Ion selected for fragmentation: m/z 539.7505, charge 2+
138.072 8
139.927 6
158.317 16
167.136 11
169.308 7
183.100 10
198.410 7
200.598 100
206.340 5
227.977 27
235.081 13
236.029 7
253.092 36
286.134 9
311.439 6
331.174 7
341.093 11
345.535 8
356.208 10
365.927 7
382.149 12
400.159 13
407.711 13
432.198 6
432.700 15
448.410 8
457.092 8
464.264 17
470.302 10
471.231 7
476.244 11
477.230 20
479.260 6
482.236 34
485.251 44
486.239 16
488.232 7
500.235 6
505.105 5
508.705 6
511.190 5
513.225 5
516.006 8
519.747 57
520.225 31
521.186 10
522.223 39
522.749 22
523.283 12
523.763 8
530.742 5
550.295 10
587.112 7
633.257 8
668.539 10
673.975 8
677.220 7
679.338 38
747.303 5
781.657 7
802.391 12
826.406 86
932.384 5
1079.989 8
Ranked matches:
#1 DHFEAFGQK (confidence 0.99)
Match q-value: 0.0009; Precursor neutral mass: 1077.486 Da
Assigned peaks: 235.081: b2-H2O; 253.092: b2; 382.149: b3-H2O; 400.159: b3; 479.260: y4; 482.236: y8^2+; 511.190: b4-H2O; 530.742: parent-H2O^2+; 550.295: y5; 679.338: y6; 747.303: b6; 826.406: y7; 932.384: b8

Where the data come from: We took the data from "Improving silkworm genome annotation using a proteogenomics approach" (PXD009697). Sample source (organism): Bombyx mori. enzyme=trypsin. The measurements were made on LTQ Orbitrap.